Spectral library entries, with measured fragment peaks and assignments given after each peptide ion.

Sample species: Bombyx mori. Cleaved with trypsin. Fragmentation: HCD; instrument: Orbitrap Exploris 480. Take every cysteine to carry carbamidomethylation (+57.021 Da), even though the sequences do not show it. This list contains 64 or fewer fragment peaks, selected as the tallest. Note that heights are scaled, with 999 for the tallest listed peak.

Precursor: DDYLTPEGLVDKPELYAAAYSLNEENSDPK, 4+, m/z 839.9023
231.063:261 <b2>|235.109:89 <internal YA>|244.095:80 <internal NE>|
244.167:999 <y2>|249.162:143 <internal YL-28>|251.104:98 <internal YS>|
262.153:124|277.156:113 <internal YL>|284.126:104 <internal PEG>|
306.145:65 <internal YAA>|332.113:62|340.190:109 <internal PEL>|
342.142:92|359.196:70 <y3>|366.132:89 <a3>|
369.218:69|373.138:58 <internal NEE>|378.205:75 <internal YLT>|
394.127:794 <b3>|397.211:132 <internal PEGL>|446.226:86 <y4>|
496.282:116 <internal PEGLV>|498.263:77|507.210:195 <b4>|
560.272:126 <y5>|590.245:95 <b5-18>|597.328:83|
608.258:244 <b5>|611.310:128 <internal PEGLVD>|656.845:80|
657.355:71|689.314:121 <y6>|692.369:122|
712.361:70|727.889:60|728.392:64|
739.407:123|742.891:93|802.313:57|
817.415:74|818.356:175 <y7>|819.349:60|
822.420:723|845.456:69|888.452:67|
889.346:65|915.361:86|932.402:462 <y8>|
959.501:59|987.508:71|1003.562:61|
1045.489:188 <y9>|1078.591:100|1106.615:214|
1115.487:70 <y10-17>|1132.518:354 <y10>|1173.665:97|
1241.654:64|1295.585:196 <y11>|1312.690:108|
1366.633:90 <y12>|1383.726:101|1437.675:66 <y13>|
1454.764:113
Confidence in the match: near certain

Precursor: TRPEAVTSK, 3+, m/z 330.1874
110.072:186|112.088:153 <Imm-R-17>|116.072:234|
120.082:102|129.103:882 <y1-18>|130.087:468 <y1-17>|
133.044:93|133.986:192|136.077:371|
138.067:84|141.104:84|143.083:103|
143.119:129 <internal AV-28>|147.114:818 <y1>|158.094:103|
161.093:114 <internal TS-28>|169.098:209|171.114:125 <internal AV>|
173.130:164 <internal VT-28>|175.120:544|180.622:155|
187.109:373|189.089:85 <internal TS>|197.093:73|
199.109:353 <internal PE-28>|199.182:131|201.124:122 <internal VT>|
216.136:226 <y2-18>|223.119:115|227.104:130 <internal PE>|
228.634:95|234.146:648 <y2>|241.131:660 <b2-17>|
242.198:82|255.148:72|258.158:446 <b2>|
258.674:174|270.195:199|316.188:100|
317.193:251|320.696:77|335.195:963 <y3>|
355.212:115 <b3>|355.284:92|360.238:178|
363.656:79|366.202:74 <y7^2>|380.710:161|
383.279:166|393.672:135|415.686:78|
428.228:125|434.264:223 <y4>|445.254:410|
446.266:114|456.260:179 <a4>|475.268:127|
484.254:999 <b4>|505.297:123 <y5>|509.285:103|
516.289:167|527.298:387 <a5>|537.281:158 <b5-18>|
555.292:838 <b5>
Confidence in the match: near certain

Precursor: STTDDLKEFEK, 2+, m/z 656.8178
143.083:769|147.114:897 <y1>|161.093:999 <a2>|
171.078:476 <b2-18>|185.130:353|186.089:180|
189.088:835 <b2>|217.083:167 <internal TD>|227.104:170|
230.079:340|240.137:151|244.169:260|
257.126:529|258.148:274 <y2-18>|271.178:180|
272.128:286 <b3-18>|273.194:144|276.159:195 <y2>|
285.160:148|301.190:153|328.166:441|
332.111:412 <internal TDD>|356.195:215|368.196:264|
372.225:251|386.208:173|423.229:342 <y3>|
427.235:145|428.267:185|439.233:300|
456.260:353|457.244:253|486.268:191|
512.270:185|527.335:194|534.260:256 <y4-18>|
538.304:213|539.303:215|540.287:244|
552.270:450 <y4>|553.775:207 <y9-18^2>|555.330:433|
557.308:459|562.781:450 <y9^2>|585.342:144|
611.358:375|613.301:211 <y10^2>|621.343:270|
628.383:605|629.400:164|638.369:686|
639.357:917|640.347:244|680.367:460 <y5>|
702.337:191|793.452:420 <y6>|849.408:158|
871.443:189|872.429:151|890.428:159|
908.479:500 <y7>|937.388:158|1023.508:703 <y8>|
1124.556:917 <y9>
Confidence in the match: near certain

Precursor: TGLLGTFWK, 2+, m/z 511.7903
110.072:184|114.092:117|115.088:84|
120.082:999 <Imm-F>|129.103:228 <y1-18>|130.066:77|
130.087:206 <y1-17>|131.082:274 <a2>|136.077:370|
143.119:146 <internal GL-28>|147.114:309 <y1>|157.099:62|
159.078:624 <b2>|159.093:451 <Imm-W>|171.114:96 <internal GL>|
175.120:183|183.151:62|187.071:109|
199.182:350 <internal LL-28>|204.135:95|205.101:90|
209.093:84|217.138:106|219.151:488|
227.141:116|227.177:69 <internal LL>|233.130:81|
247.146:329|254.153:133 <b3-18>|261.125:117|
272.162:562 <b3>|286.142:415|288.137:190|
298.165:148|300.159:58|306.151:81|
315.175:59|316.168:90 <y2-17>|332.163:61|
333.194:639 <y2>|334.157:68 <internal FW>|353.695:120|
374.210:63|391.236:67|401.222:59|
446.266:130|480.263:208 <y3>|492.230:61 <internal GTFW>|
503.254:72|577.319:80|581.310:130 <y4>|
605.315:72|609.332:76|620.324:113 <y5-18>|
628.344:139|638.335:808 <y5>|647.354:58|
648.356:66|706.383:321|751.419:690 <y6>|
777.415:217|795.431:68|864.496:110 <y7>|
921.527:180 <y8>
Confidence in the match: near certain

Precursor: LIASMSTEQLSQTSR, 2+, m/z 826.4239
159.077:70|175.120:131 <y1>|185.130:37|
191.086:43|199.182:999 <a2>|219.081:37|
227.177:605 <b2>|244.167:89|254.152:58 <internal IAS-18>|
258.146:37|262.152:71 <y2>|265.193:39|
272.109:73|272.163:50 <internal IAS>|276.157:50|
292.131:76|298.215:132 <b3>|301.190:64|
307.147:41|339.208:37|358.136:75|
363.201:114 <y3>|367.237:96 <b4-18>|373.214:46|
385.246:79 <b4>|389.243:65|411.208:87|
439.200:86|440.287:35|454.207:40|
471.222:41|491.261:86 <y4>|578.294:260 <y5>|
691.379:139 <y6>|706.427:53|712.351:101|
769.860:44|809.422:63|818.893:36|
819.437:154 <y7>|820.441:195|828.416:535|
948.483:113 <y8>|949.484:180|1049.531:126 <y9>|
1050.533:241|1101.535:36|1102.538:46|
1119.559:46|1120.551:61|1136.564:254 <y10>|
1137.566:446|1138.567:537|1172.550:46|
1267.604:39 <y11>|1268.608:125|1269.609:285|
1338.624:45|1354.632:42 <y12>|1355.644:168|
1356.641:432|1409.675:81|1426.688:224|
1427.679:763
Confidence in the match: near certain